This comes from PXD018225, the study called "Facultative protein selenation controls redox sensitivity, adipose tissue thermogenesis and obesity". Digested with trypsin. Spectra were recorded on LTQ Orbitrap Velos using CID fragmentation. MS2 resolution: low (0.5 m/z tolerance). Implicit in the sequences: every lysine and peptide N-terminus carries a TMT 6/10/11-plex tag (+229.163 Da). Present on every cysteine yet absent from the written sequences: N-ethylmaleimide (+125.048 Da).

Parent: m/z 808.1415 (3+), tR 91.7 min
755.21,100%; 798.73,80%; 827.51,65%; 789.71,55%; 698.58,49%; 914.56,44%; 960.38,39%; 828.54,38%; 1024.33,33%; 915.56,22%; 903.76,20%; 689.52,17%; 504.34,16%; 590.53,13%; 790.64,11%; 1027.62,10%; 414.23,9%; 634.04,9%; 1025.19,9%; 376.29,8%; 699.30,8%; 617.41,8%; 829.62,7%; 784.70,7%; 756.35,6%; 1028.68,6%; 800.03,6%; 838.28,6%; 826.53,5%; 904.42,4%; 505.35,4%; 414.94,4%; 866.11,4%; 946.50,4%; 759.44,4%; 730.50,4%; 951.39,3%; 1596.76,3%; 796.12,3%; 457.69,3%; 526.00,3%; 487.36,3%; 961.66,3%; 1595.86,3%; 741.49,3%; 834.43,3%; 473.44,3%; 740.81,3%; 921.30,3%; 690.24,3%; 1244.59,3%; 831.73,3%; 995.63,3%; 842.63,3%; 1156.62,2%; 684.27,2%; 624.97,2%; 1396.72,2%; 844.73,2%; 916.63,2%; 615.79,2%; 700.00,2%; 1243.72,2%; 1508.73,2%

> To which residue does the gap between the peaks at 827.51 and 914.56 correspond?
Difference 87.05, in line with serine (S) (residue mass 87.03).

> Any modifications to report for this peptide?
None to report.

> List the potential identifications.
1) ALAHVLSEESELSPLLQK (confidence 99%)

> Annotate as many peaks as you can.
{"755.21": "b12^2", "798.73": "b13^2", "827.51": "y5", "789.71": "b13-H2O^2", "698.58": "b11^2", "914.56": "y6", "960.38": "b16^2", "828.54": "y5 isotope", "1024.33": "b17^2", "915.56": "y6 isotope", "903.76": "b15^2", "689.52": "b11-H2O^2", "504.34": "y2", "590.53": "b9^2", "1027.62": "y7", "414.23": "b2", "634.04": "b10^2", "376.29": "y1", "617.41": "y3", "1028.68": "y7 isotope", "505.35": "y2 isotope", "730.50": "y4", "1596.76": "b13 isotope", "487.36": "y2-NH3", "1595.86": "b13", "834.43": "b6", "1156.62": "y8", "624.97": "b10-H2O^2", "1243.72": "y9", "1508.73": "b12"}